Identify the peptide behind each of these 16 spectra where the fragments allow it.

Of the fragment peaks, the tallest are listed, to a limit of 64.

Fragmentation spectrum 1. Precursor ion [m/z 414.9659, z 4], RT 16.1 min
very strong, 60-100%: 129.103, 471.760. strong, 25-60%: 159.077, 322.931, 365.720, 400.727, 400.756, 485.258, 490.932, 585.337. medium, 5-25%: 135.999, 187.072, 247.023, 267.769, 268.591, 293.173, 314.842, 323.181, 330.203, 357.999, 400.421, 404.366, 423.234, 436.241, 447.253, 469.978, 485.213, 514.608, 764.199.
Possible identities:
1. DAARATEPDAKERRA | 90%
Calculated mass: 1655.8339 Da
Identified fragments:
  471.760 y8 2+
  159.077 a2
  490.932 y13 3+
  365.720 y6 2+
  314.842 y8 3+
  423.234 y7 2+
  514.608 y14 3+
  330.203 y5 2+
  187.072 b2

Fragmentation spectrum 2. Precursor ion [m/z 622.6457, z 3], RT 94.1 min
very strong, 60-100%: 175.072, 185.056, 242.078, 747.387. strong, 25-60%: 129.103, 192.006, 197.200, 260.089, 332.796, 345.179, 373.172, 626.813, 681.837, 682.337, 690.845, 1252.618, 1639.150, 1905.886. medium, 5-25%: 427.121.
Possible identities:
1. DSGLIQDFERIQKDTT | 90%
Calculated mass: 1864.9167 Da
Identified fragments:
  242.078 b3-H2O
  747.387 y12 2+
  175.072 a2
  185.056 b2-H2O
  260.089 b3
  682.337 y11-NH3 2+
  1252.618 y10
  345.179 a4
  626.813 y10 2+
  681.837 y11-H2O 2+
  373.172 b4
  690.845 y11 2+

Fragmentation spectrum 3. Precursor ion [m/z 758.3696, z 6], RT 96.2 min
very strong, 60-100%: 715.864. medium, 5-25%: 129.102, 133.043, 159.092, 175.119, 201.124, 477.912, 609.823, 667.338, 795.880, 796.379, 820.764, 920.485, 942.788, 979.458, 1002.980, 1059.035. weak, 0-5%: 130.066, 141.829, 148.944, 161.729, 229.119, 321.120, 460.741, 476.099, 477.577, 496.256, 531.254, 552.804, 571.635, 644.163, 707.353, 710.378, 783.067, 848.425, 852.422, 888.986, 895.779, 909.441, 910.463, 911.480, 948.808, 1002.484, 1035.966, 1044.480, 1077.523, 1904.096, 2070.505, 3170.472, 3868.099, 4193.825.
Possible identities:
1. DIIKEYEGQSKSYMGNNELTKLWNLC(cam)PDNLAAC(cam)RTKER | 90%
Calculated mass: 4544.1887 Da
Identified fragments:
  715.864 y12 2+
  609.823 y10 2+
  133.043 imm C(cam)
  796.379 y13 2+ 13C
  795.880 y13 2+
  159.092 imm W
  1002.980 y16 2+ 13C
  201.124 a2
  175.119 y1
  979.458 b17 2+
  667.338 y11 2+
  1059.035 y17 2+
  477.912 y12 3+ 13C
  1002.484 y16 2+
  909.441 y15 2+
  477.577 y12 3+
  852.422 y14 2+
  707.353 y12-NH3 2+
  496.256 y8 2+
  552.804 y9 2+
  229.119 b2
  460.741 y7 2+

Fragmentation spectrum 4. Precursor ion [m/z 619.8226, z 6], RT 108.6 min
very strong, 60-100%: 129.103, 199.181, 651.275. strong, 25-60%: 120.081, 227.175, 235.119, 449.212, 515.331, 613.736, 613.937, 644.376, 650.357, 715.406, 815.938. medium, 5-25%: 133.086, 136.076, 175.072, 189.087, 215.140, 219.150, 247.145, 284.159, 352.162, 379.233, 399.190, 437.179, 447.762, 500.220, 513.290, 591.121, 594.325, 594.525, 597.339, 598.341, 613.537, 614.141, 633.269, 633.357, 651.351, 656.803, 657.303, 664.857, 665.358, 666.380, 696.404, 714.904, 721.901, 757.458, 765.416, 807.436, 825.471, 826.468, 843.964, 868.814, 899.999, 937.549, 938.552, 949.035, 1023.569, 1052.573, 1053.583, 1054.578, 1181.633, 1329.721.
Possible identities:
1. DSPHVDPHNLAEMKFVVLEQKYLEHLEAGRVL | 90%
Calculated mass: 3712.9036 Da
Identified fragments:
  651.275 b6
  449.212 int. PHVD
  644.376 y6
  650.357 y11 2+
  120.081 imm F
  515.331 y5
  352.162 int. HVD
  175.072 a2
  757.458 y7
  949.035 y16 2+
  633.269 b6-H2O
  657.303 b12 2+ 13C
  656.803 b12 2+
  379.233 y7 2+
  500.220 b9 2+
  437.179 b4
  1023.569 y9
  447.762 y8 2+
  136.076 imm Y

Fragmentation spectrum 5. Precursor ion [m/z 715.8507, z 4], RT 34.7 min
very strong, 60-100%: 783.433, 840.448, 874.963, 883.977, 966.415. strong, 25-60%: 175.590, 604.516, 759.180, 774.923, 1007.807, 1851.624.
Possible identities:
1. DTPAKRIRIDSPQSNSQGSDSNSNSKA | 60%
2. none of these | 40%
Identified fragments:
  966.415 y10
  783.433 b14 2+
  874.963 b16-H2O 2+
  840.448 b15 2+
  883.977 b16 2+
  774.923 b14-NH3 2+

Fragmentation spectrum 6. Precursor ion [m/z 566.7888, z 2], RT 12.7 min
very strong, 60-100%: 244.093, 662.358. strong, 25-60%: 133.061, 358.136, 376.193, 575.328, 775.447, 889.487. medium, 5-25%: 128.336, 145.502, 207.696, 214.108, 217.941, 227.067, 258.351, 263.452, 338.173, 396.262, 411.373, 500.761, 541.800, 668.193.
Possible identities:
1. DQNISAKSNR | 99%
Calculated mass: 1131.5632 Da
Identified fragments:
  662.358 y6
  244.093 b2
  358.136 b3
  889.487 y8
  775.447 y7
  575.328 y5
  376.193 y3
  500.761 y9-NH3 2+
  227.067 b2-NH3

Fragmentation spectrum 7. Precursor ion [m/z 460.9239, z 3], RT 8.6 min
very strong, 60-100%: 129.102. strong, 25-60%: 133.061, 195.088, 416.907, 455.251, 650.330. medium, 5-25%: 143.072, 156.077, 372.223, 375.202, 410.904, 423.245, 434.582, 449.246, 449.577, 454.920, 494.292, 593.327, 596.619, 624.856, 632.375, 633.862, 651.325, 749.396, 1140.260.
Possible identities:
1. DRYSKVKKDKN | 90%
Calculated mass: 1379.7521 Da
Identified fragments:
  650.330 b5
  455.251 p-NH3 3+
  133.061 y1
  632.375 y5
  494.292 b8-H2O 2+
  624.856 b10 2+
  749.396 b6
  454.920 p-H2O 3+
  372.223 int. KKD
  375.202 b6 2+

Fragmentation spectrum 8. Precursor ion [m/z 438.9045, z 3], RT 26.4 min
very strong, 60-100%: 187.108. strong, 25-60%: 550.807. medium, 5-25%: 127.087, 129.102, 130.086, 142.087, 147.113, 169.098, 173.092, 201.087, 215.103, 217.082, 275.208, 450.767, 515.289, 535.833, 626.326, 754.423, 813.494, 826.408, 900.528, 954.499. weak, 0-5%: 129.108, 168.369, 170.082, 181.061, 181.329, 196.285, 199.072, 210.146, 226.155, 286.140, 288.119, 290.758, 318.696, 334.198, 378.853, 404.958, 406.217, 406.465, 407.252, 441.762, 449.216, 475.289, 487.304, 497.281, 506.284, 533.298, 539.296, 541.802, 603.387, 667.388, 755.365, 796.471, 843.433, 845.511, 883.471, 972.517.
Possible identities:
1. DVAESPLRGDKK | 99%
Calculated mass: 1313.6939 Da
Identified fragments:
  187.108 a2
  550.807 y10 2+
  129.102 y1-H2O
  275.208 y2
  900.528 y8
  147.113 y1
  215.103 b2
  173.092 int. AE-CO
  450.767 y8 2+
  201.087 int. AE
  813.494 y7
  130.086 y1-NH3
  217.082 int. ES
  515.289 y9 2+
  506.284 y9-H2O 2+
  541.802 y10-H2O 2+
  539.296 int. PLRGD
  407.252 y7 2+
  288.119 int. AES
  199.072 int. ES-H2O
  667.388 int. PLRGDK
  441.762 y8-H2O 2+
  286.140 b3
  796.471 y7-NH3

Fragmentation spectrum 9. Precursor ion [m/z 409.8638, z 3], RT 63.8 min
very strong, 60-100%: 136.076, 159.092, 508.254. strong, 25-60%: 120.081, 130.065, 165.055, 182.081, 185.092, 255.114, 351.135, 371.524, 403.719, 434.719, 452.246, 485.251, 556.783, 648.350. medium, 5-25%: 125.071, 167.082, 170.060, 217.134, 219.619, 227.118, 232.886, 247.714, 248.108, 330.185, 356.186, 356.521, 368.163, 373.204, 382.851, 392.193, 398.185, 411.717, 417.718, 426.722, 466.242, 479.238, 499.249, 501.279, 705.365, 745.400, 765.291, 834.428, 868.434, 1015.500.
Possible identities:
1. DPFTRKDWY | 99%
Calculated mass: 1226.5720 Da
Identified fragments:
  136.076 imm Y
  508.254 y7 2+
  159.092 imm W
  182.081 y1
  185.092 a2
  434.719 y6 2+
  120.081 imm F
  371.524 y8 3+
  556.783 y8 2+
  373.204 b6 2+
  745.400 b6
  1015.500 y7
  868.434 y6
  501.279 int. TRKD
  499.249 y7-H2O 2+
  368.163 y2

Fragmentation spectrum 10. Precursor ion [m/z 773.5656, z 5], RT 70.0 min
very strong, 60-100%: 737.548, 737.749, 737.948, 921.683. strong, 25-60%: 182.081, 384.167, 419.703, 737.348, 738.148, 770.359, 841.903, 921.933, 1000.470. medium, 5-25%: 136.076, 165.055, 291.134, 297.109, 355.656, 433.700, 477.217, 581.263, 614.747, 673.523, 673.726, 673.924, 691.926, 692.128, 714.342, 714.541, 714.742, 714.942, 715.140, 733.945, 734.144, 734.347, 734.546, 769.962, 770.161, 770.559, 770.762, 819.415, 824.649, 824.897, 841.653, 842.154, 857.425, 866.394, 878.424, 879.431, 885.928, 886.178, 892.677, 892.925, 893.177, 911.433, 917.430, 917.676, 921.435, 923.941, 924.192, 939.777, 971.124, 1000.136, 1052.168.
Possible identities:
1. (ac)-MNRHEGVSC(cam)DSC(cam)LKNNFRGRRYKC(cam)LIC(cam)IDY | 90%
Calculated mass: 3862.7695 Da
Identified fragments:
  1000.470 y23 3+ 13C
  384.167 b6 2+
  770.359 p-NH3 5+ 13C
  182.081 y1
  136.076 imm Y
  770.559 p-NH3 5+ 13C2
  433.700 b7 2+
  355.656 b5 2+
  1000.136 y23 3+
  297.109 y2
  770.161 p-NH3 5+
  770.762 p-NH3 5+ 13C3
  581.263 b4
  866.394 b7
  614.747 b10 2+
  879.431 y20 3+
  1052.168 y25 3+
  291.134 b4 2+
  477.217 b8 2+
  971.124 y22 3+
  769.962 p-H2O 5+

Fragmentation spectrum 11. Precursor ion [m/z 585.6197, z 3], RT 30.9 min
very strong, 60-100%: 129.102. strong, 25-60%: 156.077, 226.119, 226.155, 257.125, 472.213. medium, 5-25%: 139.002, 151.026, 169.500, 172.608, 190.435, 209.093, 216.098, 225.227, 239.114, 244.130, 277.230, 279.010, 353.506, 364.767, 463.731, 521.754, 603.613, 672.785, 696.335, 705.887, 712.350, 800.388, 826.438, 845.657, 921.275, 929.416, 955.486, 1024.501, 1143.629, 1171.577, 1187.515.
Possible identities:
1. DKPKVEEESQLSQTH | 90%
Calculated mass: 1753.8483 Da
Identified fragments:
  472.213 y4
  156.077 y1
  226.119 b2-H2O
  226.155 int. KP
  257.125 y2
  712.350 int. PKVEEE
  800.388 y7
  244.130 b2
  216.098 int. SQ
  826.438 b7
  1024.501 b9-H2O
  955.486 b8
  696.335 y6-NH3
  239.114 y2-H2O
  1187.515 y10
  929.416 y8
  521.754 b9 2+

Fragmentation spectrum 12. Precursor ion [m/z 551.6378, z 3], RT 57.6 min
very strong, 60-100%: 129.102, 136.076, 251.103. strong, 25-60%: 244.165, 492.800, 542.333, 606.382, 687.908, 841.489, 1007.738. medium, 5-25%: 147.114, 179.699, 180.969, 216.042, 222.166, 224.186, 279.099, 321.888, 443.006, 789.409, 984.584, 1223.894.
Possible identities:
1. DYYKVLGVAKNASPK | 90%
Calculated mass: 1651.8934 Da
Identified fragments:
  129.102 y1-H2O
  136.076 imm Y
  251.103 a2
  244.165 y2
  606.382 y12 2+
  542.333 y11 2+
  492.800 y10 2+
  687.908 y13 2+
  984.584 y10
  279.099 b2
  147.114 y1

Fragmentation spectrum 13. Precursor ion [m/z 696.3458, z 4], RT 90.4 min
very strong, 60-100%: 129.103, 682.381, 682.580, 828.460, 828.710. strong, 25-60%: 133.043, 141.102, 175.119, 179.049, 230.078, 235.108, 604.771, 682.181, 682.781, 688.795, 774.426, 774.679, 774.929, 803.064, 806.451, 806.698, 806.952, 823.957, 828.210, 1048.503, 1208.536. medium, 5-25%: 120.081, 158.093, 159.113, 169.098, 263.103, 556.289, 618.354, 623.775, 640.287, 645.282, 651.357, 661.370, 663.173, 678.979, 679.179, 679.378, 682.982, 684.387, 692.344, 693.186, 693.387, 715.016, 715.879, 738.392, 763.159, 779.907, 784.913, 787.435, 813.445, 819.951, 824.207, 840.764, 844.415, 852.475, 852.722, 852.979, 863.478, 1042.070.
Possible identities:
1. DFIHKYRDIIEQINTKRC(cam)LC(cam)C(cam) | 90%
Calculated mass: 2781.3513 Da
Identified fragments:
  803.064 y18 3+
  235.108 a2
  179.049 y1
  133.043 imm C(cam)
  840.764 y19 3+
  715.879 b11 2+
  263.103 b2
  779.907 b12 2+
  120.081 imm F
  651.357 b10 2+

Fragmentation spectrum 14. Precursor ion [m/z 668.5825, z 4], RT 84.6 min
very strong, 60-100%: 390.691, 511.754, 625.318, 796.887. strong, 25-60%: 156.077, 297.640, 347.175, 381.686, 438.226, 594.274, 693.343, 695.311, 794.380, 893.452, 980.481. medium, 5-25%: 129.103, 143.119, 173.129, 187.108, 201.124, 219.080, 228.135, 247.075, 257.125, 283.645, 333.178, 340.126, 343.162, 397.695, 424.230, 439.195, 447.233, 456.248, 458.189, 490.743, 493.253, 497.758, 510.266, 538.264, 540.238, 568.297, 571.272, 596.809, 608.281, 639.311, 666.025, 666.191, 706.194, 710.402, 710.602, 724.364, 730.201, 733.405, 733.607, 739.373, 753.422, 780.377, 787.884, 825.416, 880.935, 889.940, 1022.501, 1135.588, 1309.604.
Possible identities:
1. DARGGHVSLELGGLDDVSVVSDHVTH | 99%
Calculated mass: 2670.2998 Da
Identified fragments:
  511.754 b10 2+
  390.691 b8 2+
  796.887 b16 2+
  625.318 b13 2+
  794.380 y7
  980.481 y9
  594.274 b6
  695.311 y6
  381.686 b8-H2O 2+
  438.226 b9-H2O 2+
  893.452 b9
  693.343 b7
  297.640 b6 2+
  156.077 y1
  347.175 b7 2+
  596.809 b12 2+
  568.297 b11 2+
  739.373 b15 2+
  447.233 b9 2+
  493.253 y4
  1022.501 b10
  880.935 b18-H2O 2+
  187.108 int. VS
  439.195 int. VSDH
  257.125 y2
  825.416 y16 2+
  397.695 y7 2+
  228.135 int. LGG
  780.377 b8
  1135.588 b11
  490.743 y9 2+
  201.124 int. SL
  343.162 int. GGLD
  340.126 int. SDH
  787.884 b16-H2O 2+
  889.940 b18 2+
  173.129 int. SL-CO
  608.281 y5
  1309.604 y12

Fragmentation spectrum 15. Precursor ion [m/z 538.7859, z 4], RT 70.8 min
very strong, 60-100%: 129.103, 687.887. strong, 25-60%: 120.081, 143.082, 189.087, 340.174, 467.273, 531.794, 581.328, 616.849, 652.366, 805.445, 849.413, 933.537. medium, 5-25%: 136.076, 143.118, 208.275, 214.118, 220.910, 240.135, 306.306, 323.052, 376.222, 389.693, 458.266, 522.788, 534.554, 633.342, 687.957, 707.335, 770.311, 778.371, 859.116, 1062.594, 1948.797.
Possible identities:
1. DTTKNFAAAAVEKGTSAIGTAK | 90%
Calculated mass: 2151.1172 Da
Identified fragments:
  129.103 y1-H2O
  687.887 y15 2+
  120.081 imm F
  581.328 y12 2+
  652.366 y14 2+
  805.445 y9
  616.849 y13 2+
  143.082 int. AA
  933.537 y10
  849.413 b8
  189.087 a2
  531.794 y11 2+
  467.273 y10 2+
  707.335 b6
  376.222 y4
  522.788 y11-H2O 2+
  458.266 y10-H2O 2+
  778.371 b7
  1062.594 y11
  214.118 int. AAA
  389.693 b7 2+

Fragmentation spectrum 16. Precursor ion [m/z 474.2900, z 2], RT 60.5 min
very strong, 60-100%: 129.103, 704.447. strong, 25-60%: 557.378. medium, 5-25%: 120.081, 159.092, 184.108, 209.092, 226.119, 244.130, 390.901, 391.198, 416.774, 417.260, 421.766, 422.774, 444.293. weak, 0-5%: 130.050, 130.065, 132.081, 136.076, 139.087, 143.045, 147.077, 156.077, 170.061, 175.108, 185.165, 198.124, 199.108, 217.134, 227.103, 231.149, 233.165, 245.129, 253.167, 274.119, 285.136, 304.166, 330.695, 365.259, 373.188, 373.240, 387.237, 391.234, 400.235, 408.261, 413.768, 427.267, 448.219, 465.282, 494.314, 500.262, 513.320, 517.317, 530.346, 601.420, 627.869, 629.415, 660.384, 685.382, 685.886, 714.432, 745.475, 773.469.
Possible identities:
1. DKFIRLVG | 99%
Calculated mass: 946.5600 Da
Identified fragments:
  704.447 y6
  557.378 y5
  226.119 b2-H2O
  120.081 imm F
  444.293 y4
  244.130 b2
  391.198 b3
  417.260 int. FIR
  416.774 y7 2+
  227.103 b2-NH3
  660.384 b5
  330.695 b5 2+
  408.261 y7-NH3 2+
  530.346 int. FIRL
  373.188 b3-H2O
  175.108 y2
  773.469 b6
  387.237 b6 2+
  427.267 y4-NH3
  465.282 p-H2O 2+
  745.475 a6

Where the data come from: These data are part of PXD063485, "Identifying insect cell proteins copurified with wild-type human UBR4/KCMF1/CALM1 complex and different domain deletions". Material from Trichoplusia ni was analysed. Conditions of this sample: strain: High Five cells; material: purified recombinant human UBR4/KCMF1/CALM1 complex with copurified insect proteins; extract: HisTrap affinity and size-exclusion purification. Proteins were proteolysed with Asp-N. Note that the data were acquired on Orbitrap Exploris 480 with HCD fragmentation.